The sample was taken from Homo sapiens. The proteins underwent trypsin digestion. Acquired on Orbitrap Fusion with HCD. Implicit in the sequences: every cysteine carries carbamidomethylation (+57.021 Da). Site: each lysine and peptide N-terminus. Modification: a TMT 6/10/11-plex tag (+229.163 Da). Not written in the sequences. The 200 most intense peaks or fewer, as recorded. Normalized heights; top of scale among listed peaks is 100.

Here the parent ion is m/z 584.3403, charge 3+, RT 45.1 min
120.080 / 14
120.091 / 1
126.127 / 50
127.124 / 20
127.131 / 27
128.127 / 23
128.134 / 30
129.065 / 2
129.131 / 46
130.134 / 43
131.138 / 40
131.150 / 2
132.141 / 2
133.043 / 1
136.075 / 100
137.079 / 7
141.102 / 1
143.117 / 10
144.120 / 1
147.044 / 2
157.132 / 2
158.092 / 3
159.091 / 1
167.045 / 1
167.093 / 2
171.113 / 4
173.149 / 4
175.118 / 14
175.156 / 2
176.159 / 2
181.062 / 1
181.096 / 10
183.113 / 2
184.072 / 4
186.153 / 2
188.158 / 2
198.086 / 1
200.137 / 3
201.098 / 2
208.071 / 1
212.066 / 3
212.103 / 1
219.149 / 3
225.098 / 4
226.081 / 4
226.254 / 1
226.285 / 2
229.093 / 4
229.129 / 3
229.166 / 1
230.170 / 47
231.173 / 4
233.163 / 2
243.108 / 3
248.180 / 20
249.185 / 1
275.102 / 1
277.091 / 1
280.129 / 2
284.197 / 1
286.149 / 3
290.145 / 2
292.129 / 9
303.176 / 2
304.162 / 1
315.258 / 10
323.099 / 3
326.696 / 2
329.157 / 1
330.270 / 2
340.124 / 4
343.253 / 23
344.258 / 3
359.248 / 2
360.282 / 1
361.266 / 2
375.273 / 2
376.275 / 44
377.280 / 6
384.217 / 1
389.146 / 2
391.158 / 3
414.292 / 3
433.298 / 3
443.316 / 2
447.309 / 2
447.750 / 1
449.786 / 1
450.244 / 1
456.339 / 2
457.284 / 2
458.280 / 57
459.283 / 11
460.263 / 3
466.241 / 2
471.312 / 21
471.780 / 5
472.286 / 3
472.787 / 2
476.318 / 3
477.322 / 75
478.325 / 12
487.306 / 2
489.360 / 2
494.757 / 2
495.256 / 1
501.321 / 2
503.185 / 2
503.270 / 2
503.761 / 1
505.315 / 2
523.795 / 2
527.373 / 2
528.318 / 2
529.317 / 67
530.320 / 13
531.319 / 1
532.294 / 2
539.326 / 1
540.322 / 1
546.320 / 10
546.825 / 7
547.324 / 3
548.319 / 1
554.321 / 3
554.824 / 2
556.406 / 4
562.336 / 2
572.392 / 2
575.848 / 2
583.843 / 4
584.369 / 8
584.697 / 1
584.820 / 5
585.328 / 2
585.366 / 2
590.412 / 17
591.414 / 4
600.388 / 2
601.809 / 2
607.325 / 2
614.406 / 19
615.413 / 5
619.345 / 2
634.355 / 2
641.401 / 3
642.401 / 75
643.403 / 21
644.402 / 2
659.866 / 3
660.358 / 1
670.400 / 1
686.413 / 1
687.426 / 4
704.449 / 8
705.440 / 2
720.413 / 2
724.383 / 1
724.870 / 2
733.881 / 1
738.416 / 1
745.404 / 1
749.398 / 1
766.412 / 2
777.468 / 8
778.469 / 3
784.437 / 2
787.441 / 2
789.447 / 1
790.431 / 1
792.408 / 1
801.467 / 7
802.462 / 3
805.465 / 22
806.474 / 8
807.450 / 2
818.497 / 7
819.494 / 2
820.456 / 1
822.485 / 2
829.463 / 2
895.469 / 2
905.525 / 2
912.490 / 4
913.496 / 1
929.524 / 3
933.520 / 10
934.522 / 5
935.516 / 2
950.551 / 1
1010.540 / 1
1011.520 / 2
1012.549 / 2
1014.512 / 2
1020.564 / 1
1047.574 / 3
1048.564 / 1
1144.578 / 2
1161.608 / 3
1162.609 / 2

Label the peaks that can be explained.
m/z 126.13: tag reporter
m/z 127.12: tag reporter
m/z 127.13: tag reporter
m/z 128.13: tag reporter
m/z 128.13: tag reporter
m/z 129.13: tag reporter
m/z 130.13: tag reporter
m/z 131.14: tag reporter
m/z 131.15: tag reporter
m/z 132.14: tag reporter 13C
m/z 136.08: immonium Y
m/z 137.08: immonium Y 13C
m/z 201.10: int. NN-CO
m/z 229.09: int. NN
m/z 230.17: cleaved tag
m/z 231.17: cleaved tag 13C
m/z 243.11: int. QN
m/z 292.13: int. YQ
m/z 315.26: a1
m/z 343.25: b1
m/z 344.26: b1 13C
m/z 359.25: y1-NH3
m/z 376.28: y1
m/z 377.28: y1 13C
m/z 458.28: b2
m/z 459.28: b2 13C
m/z 477.32: y2
m/z 478.33: y2 13C
m/z 501.32: a3
m/z 529.32: b3
m/z 530.32: b3 13C
m/z 531.32: b3 13C2
m/z 572.39: y3-H2O
m/z 614.41: a4
m/z 615.41: a4 13C
m/z 642.40: b4
m/z 643.40: b4 13C
m/z 644.40: b4 13C2
m/z 687.43: y4-NH3
m/z 704.45: y4
m/z 777.47: a5
m/z 778.47: a5 13C
m/z 801.47: y5-NH3
m/z 805.47: b5
m/z 806.47: b5 13C
m/z 818.50: y5
m/z 819.49: y5 13C
m/z 905.53: a6
m/z 929.52: y6-NH3
m/z 933.52: b6
m/z 934.52: b6 13C
m/z 1047.57: b7
m/z 1144.58: b8-NH3
m/z 1161.61: b8
m/z 1162.61: b8 13C

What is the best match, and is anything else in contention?
1. LN(deam)AIYQNNLTK (prob. 99%)

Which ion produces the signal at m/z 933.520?
m/z 933.520 is assigned as b6, that is, the first 6 residues (LNAIYQ), charge 1+.

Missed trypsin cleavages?
It has none.

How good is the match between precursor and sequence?
The m/z calculates to 584.3416, so the error is -2.3 ppm.

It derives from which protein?
Glutathione reductase, mitochondrial (GSR, P00390), residues 154 to 164.